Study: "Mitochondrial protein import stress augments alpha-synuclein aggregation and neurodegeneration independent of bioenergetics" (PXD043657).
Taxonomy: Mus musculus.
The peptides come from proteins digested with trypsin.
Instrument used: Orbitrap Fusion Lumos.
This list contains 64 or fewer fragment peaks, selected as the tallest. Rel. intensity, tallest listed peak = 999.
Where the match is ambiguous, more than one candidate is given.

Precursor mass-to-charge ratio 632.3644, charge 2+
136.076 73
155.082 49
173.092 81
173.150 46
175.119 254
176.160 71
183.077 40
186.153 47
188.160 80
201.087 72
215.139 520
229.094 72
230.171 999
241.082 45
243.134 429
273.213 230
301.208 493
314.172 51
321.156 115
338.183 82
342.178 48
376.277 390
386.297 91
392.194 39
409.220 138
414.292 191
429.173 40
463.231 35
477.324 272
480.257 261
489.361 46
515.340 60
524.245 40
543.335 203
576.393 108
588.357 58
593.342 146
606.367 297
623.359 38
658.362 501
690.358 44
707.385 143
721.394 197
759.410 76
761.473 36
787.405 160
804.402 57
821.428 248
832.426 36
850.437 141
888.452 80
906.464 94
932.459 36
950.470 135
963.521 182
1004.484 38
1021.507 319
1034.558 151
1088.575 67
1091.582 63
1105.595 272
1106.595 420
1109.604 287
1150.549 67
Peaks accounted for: cleaved tag = 230.17; a1 = 273.21; b1 = 301.21; y1 = 376.28; a2 = 386.30; b2 = 414.29; y2 = 477.32; a3 = 515.34; b3 = 543.34; y3-H2O = 588.36; y3 = 606.37; precursor-H2O++ = 623.36; b4 = 658.36; y4 = 721.39; a5 = 759.41; b5 = 787.41; y5-H2O = 832.43; y5 = 850.44; b6 = 888.45; y6 = 963.52
Matches: {"[TMT6plex]-ALEDETK[TMT6plex]": "secure, 99%"}
Modifications: a TMT 6/10/11-plex tag on the N-terminus and a TMT 6/10/11-plex tag on K7 | Calculated monoisotopic mass: 1262.7124 Da | Intensity explained: 46% | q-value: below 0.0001 | Taxon: Mus musculus | Measured neutral mass: 1262.714 Da | Residues the ladder does not order: none